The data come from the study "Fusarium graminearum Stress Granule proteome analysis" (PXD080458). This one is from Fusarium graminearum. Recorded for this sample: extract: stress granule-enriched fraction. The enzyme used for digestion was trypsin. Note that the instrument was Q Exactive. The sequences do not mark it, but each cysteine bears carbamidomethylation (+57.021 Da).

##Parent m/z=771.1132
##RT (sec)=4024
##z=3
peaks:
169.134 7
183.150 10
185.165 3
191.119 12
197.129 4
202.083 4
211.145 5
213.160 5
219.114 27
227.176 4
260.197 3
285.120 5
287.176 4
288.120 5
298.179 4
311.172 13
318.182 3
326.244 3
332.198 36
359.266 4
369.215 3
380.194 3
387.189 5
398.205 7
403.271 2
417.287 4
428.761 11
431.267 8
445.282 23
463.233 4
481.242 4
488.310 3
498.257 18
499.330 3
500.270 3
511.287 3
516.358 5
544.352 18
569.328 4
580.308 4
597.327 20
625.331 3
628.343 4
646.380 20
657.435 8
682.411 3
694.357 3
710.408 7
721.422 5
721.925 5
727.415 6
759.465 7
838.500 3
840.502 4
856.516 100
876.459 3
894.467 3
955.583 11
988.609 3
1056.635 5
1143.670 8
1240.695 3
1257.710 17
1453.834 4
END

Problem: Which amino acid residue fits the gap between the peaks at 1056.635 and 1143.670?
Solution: Observed 87.035, residue mass 87.032, matched to serine (S).

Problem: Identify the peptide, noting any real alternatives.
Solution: AFILVISNPVNSTVPISAEVLK
Confidence: 99%

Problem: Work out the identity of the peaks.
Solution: 169.134 internal PV-CO, 183.150 internal PI-CO, 185.165 internal LV-CO, 191.119 a2, 197.129 internal PV, 202.083 internal SN, 211.145 internal PI, 213.160 internal LV, 219.114 b2, 227.176 internal IL, 260.197 y2, 288.120 internal SAE, 298.179 internal TVP, 311.172 internal NPV, 326.244 internal ILV, 332.198 b3, 359.266 y3, 369.215 internal PISA, 387.189 internal SAEV, 398.205 internal SNPV, 417.287 a4, 428.761 y8^2, 445.282 b4, 488.310 y4, 498.257 internal PISAE, 516.358 a5, 544.352 b5, 597.327 internal PISAEV, 646.380 y6, 657.435 b6, 727.415 y14^2, 759.465 y7, 838.500 y8-H2O, 840.502 b8-H2O, 856.516 y8, 955.583 y9, 1056.635 y10, 1143.670 y11, 1257.710 y12, 1453.834 y14

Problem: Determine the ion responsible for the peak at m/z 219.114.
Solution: The m/z 219.114 peak is b2, meaning the first 2 residues (AF), charge 1+.

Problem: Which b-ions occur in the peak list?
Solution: b2, b3, b4, b5 and b6.

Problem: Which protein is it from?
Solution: Malate dehydrogenase (FUG_LOCUS477641, A0A2H3HF96, Gibberella zeae), residues 113 to 134.

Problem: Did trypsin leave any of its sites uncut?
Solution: The peptide contains none.